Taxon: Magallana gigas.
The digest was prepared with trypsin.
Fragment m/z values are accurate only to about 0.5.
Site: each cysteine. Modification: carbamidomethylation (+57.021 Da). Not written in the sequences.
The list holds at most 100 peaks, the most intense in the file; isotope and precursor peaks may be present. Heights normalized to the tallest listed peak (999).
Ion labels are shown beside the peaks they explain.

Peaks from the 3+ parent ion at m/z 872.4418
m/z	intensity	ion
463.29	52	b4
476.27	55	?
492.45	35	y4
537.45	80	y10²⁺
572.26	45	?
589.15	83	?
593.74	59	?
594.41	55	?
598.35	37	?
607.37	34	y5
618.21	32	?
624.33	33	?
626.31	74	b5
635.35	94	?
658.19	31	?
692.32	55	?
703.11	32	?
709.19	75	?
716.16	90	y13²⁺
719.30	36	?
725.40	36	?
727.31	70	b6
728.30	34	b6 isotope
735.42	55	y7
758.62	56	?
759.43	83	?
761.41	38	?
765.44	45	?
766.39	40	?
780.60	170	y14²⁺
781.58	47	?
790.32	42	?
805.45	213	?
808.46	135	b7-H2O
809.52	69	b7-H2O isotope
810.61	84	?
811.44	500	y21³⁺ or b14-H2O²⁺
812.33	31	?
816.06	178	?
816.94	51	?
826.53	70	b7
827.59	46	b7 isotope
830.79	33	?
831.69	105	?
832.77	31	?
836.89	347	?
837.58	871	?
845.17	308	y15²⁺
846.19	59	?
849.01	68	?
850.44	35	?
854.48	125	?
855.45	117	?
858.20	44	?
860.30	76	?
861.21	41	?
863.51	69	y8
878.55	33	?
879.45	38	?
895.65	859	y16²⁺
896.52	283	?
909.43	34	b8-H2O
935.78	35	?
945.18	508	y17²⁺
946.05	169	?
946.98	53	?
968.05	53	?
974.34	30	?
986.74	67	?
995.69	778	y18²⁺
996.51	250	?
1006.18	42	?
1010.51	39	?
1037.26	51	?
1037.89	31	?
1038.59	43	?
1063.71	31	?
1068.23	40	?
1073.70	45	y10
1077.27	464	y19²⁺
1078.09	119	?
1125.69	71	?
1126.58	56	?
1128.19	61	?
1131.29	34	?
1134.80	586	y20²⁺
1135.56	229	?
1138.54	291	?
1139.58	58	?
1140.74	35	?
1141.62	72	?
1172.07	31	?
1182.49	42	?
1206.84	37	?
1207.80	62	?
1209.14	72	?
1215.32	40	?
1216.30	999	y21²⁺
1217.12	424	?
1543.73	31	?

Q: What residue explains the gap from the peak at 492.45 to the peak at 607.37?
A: A residue mass of 115.03, that of aspartate (D), matches the observed gap of 114.92.

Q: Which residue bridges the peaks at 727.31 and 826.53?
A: gap=99.22; residue=valine (V); residue mass=99.07

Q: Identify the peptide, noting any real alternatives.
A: ALYDYTVTEEDELPLKAGDVFVK, 99%

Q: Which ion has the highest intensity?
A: The peak at m/z 1216.30 belongs to y21²⁺, i.e. the last 21 residues (YDYTVTEEDELPLKAGDVFVK), charge 2+.

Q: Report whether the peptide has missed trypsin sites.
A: Cleavage did not occur after K16; the total is 1.